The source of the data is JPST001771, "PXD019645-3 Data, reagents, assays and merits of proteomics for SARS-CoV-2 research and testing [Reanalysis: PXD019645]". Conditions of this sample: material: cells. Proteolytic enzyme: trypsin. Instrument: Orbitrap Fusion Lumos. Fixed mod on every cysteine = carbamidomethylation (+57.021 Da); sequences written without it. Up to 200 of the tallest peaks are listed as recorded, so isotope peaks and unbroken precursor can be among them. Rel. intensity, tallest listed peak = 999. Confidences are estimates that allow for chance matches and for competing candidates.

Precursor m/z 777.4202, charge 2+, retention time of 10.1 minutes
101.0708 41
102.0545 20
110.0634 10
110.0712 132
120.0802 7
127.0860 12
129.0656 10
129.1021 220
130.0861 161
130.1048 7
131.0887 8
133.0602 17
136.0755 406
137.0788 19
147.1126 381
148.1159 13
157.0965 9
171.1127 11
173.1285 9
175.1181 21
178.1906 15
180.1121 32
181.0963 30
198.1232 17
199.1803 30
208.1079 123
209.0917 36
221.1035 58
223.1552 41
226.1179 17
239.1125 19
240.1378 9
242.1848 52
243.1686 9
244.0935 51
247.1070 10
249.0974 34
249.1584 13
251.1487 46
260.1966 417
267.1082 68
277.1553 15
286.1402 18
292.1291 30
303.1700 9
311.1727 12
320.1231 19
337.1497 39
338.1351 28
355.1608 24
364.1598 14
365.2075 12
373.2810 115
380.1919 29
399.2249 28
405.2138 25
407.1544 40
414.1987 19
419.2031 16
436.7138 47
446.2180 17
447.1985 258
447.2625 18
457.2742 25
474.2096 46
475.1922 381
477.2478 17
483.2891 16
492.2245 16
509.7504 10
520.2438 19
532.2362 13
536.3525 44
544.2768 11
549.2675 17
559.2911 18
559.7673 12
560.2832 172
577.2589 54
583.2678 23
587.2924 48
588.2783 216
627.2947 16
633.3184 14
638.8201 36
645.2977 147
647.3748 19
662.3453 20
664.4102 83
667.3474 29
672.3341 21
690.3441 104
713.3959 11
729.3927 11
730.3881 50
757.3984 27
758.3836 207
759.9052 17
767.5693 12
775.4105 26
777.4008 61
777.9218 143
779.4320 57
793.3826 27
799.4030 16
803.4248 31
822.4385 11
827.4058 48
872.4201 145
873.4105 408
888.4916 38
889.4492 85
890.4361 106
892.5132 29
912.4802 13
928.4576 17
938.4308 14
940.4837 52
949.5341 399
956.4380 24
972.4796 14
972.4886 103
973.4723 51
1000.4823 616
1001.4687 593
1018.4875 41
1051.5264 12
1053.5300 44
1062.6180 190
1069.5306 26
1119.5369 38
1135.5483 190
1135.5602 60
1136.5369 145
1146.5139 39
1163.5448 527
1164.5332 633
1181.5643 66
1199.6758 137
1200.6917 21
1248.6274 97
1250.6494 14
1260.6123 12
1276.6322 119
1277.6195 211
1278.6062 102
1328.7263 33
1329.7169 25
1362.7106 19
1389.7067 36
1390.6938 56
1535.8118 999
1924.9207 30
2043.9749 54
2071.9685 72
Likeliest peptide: QPEHLGLDQYIIK
How sure: 0.99
Mods: none
Chemical formula: C71H112N18O21
Error: +0.6 ppm
Bonds covered: 12 of 12
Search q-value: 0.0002
Order not fixed by the main ion series: none
Matched peaks: 101.0708 (a1) | 102.0545 (immonium E) | 110.0712 (immonium H) | 129.1021 (y1-18) | 130.0861 (y1-17) | 130.1048 (y1-18 isotope) | 131.0887 (y1-17 isotope) | 136.0755 (immonium Y) | 137.0788 (immonium Y isotope) | 147.1126 (y1) | 148.1159 (y1 isotope) | 171.1127 (int LG) | 198.1232 (a2) | 208.1079 (b2-18) | 209.0917 (b2-17) | 223.1552 (int HL-28) | 226.1179 (b2) | 239.1125 (int EH-28) | 242.1848 (y2-18) | 243.1686 (y2-17) | 244.0935 (int DQ) | 249.0974 (int EH-18) | 249.1584 (int YI-28) | 251.1487 (int HL) | 260.1966 (y2) | 267.1082 (int EH) | 277.1553 (int YI) | 286.1402 (int GLD) | 292.1291 (int QY) | 337.1497 (b3-18) | 338.1351 (b3-17) | 355.1608 (b3) | 364.1598 (int PEH) | 373.2810 (y3) | 380.1919 (int EHL) | 399.2249 (int LGLD) | 405.2138 (int QYI) | 407.1544 (int DQY) | 414.1987 (int GLDQ) | 436.7138 (b8-18^2+) | 474.2096 (b4-18) | 475.1922 (b4-17) | 477.2478 (int PEHL) | 492.2245 (b4) | 509.7504 (b9^2+) | 520.2438 (int LDQY) | 587.2924 (b5-18) | 588.2783 (b5-17) | 638.8201 (b11-18^2+) | 645.2977 (b6-17) | 647.3748 (y5-17) | 713.3959 (y12^2+) | 757.3984 (b7-18) | 758.3836 (b7-17) | 775.4105 (b7) | 779.4320 (y6) | 872.4201 (b8-18) | 873.4105 (b8-17) | 890.4361 (b8) | 892.5132 (y7) | 949.5341 (y8) | 1000.4823 (b9-18) | 1001.4687 (b9-17) | 1018.4875 (b9) | 1062.6180 (y9) | 1163.5448 (b10-18) | 1164.5332 (b10-17) | 1181.5643 (b10) | 1199.6758 (y10) | 1276.6322 (b11-18) | 1277.6195 (b11-17) | 1328.7263 (y11) | 1389.7067 (b12-18) | 1390.6938 (b12-17)